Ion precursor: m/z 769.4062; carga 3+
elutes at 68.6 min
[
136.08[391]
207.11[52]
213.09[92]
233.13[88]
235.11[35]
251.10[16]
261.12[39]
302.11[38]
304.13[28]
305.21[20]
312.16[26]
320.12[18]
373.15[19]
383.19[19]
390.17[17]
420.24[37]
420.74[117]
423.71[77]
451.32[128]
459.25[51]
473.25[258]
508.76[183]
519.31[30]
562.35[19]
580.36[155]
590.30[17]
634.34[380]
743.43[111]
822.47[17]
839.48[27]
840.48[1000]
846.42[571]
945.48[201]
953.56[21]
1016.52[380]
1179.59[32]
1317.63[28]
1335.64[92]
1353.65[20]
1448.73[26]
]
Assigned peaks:
451.32,y1 +K(+304.21)
580.36,y2 +E
743.43,y3 +Y
840.48,y4 +P
420.74,y4++
953.56,y5 +I
420.24,b1 +(+304.21)-D
519.31,b2 +V
634.34,b3 +D
846.42,b5 +PD
945.48,b6 +V
1016.52,b7 +A
1179.59,b8 +Y
1353.65,b10 +SS
562.35,y2-H2O
822.47,y4-H2O
1335.64,b10-H2O
1448.73,b11-H2O
207.11,int. AY-CO
213.09,int. DP
233.13,int. PY-CO
235.11,int. AY
251.10,int. YS
261.12,int. PY
312.16,int. VDP
383.19,int. PDVA
390.17,int. PYE
136.08,imm. Y
305.21,cleaved tag
Ranked matches: {"(+304.21)-DVDPDVAYSSIPYEK(+304.21)": "99%"}
Monoisotopic mass: 2305.1975 Da
Precursor error: -0.3 ppm
Intensity explained: 85%
Bonds covered: 12 of 14
Protein match: Leukotriene A-4 hydrolase (Lta4h, P24527)
Residues: 372-386
Protein's organism: Mus musculus

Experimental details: Source species: Mus musculus. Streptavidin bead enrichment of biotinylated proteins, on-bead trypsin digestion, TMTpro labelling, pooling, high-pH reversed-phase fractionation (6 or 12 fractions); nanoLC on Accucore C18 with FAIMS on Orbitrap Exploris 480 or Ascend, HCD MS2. The sample: extract: streptavidin-enriched biotinylated proteins; fraction: fraction 3. Digestion protease: trypsin. Fragmentation was done with HCD.